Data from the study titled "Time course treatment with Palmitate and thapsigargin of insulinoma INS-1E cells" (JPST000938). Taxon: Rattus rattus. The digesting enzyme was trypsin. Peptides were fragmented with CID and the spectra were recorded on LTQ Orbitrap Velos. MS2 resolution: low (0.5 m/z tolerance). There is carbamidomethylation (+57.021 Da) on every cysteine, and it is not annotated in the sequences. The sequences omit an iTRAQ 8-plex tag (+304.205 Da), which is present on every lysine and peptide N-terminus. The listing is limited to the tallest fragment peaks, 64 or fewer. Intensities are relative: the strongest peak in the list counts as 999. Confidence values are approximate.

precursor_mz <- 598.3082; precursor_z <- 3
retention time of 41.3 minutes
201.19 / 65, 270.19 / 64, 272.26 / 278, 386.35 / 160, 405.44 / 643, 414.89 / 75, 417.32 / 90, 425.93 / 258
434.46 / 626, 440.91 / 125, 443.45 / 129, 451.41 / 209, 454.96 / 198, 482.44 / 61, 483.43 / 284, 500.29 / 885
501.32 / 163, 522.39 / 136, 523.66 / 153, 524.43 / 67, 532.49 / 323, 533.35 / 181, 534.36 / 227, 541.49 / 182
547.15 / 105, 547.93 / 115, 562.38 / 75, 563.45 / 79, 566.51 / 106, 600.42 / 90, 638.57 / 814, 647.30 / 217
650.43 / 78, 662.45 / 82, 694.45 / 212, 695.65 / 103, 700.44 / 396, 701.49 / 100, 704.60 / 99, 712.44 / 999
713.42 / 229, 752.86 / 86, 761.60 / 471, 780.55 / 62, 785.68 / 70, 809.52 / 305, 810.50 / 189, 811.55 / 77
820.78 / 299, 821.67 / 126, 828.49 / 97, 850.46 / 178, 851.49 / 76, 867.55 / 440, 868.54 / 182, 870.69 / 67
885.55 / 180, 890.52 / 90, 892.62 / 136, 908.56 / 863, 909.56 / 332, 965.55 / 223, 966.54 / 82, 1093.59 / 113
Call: EYDPVGQTVNNPR
Est. probability: 0.99
Alternatives: none in contention
Modified residues: only the fixed ones
Formula: C70[13C]7H121N22[15N]O26
Mass error: -1.7 ppm
Matched intensity: 70%
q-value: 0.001
Residues whose order the peaks leave open: E1-D3, T8-V9, P12-R13
Peak assignments: 272.26: y2, 386.35: y3, 405.44: b4^2, 414.89: y7^2, 434.46: b1 or y8-H2O^2, 443.45: y8^2, 482.44: y4-H2O, 483.43: b6^2, 500.29: y4, 501.32: y4+i, 532.49: y10-H2O^2, 541.49: y10^2, 638.57: b9-H2O^2, 647.30: b9^2, 694.45: b3-H2O, 695.65: b3-H2O+i, 700.44: y6, 701.49: y6+i, 704.60: b10^2, 712.44: b3, 713.42: b3+i, 761.60: b11^2, 809.52: b4, 810.50: b4+i, 828.49: y7, 885.55: y8, 890.52: b5-H2O, 908.56: b5, 909.56: b5+i, 965.55: b6, 966.54: b6+i, 1093.59: b7